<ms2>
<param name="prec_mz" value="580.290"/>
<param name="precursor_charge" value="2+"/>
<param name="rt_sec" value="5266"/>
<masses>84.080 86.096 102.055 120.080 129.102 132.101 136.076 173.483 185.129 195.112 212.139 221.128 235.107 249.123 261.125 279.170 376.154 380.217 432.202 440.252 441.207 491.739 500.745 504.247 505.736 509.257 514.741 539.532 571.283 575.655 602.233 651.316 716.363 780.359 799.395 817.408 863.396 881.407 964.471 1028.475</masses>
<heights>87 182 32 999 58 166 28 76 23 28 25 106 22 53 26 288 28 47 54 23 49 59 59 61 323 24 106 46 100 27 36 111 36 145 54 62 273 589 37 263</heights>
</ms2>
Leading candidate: KM[+15.9949]LDFETFL
P(correct): 99%
Modifications: oxidation on M2
Elemental formula: C54H82N10O16S
Theoretical neutral mass: 1158.5631 Da
Bonds covered: 5 of 8
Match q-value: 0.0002
Measured neutral mass: 1158.565 Da
Fragment assignments:
Imm-K-NH3: 84.080
Imm-L/I: 86.096
Imm-E: 102.055
Imm-F: 120.080
y1: 132.101
b2-CH4SO: 212.139
TF-CO internal: 221.128
TF internal: 249.123
M[+15.9949]L internal: 261.125
y2: 279.170
M[+15.9949]LD internal: 376.154
y3: 380.217
b7-H2O 2+: 432.202
b4-CH4SO: 440.252
b7 2+: 441.207
b4: 504.247
b8-H2O 2+: 505.736
y4: 509.257
b8 2+: 514.741
precursor-H2O 2+: 571.283
b5: 651.316
b6-CH4SO: 716.363
b6: 780.359
b7-CH4SO: 817.408
b7-H2O: 863.396
b7: 881.407
b8-CH4SO: 964.471
b8: 1028.475

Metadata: The sample analysed here came from Homo sapiens. Sample conditions: run type: fraction series; strain: SK-N-MC expressing HLA-A*02:01; material: cells; health: Ewing sarcoma; treatment: interferon gamma; dose: 100 IU/mL; time: 24 h; extract: HLA class I peptides (bb7.2 immunoprecipitation); fraction: 2. Take into account that no protease digestion was applied to these peptides. Instrument: Orbitrap Fusion, HCD.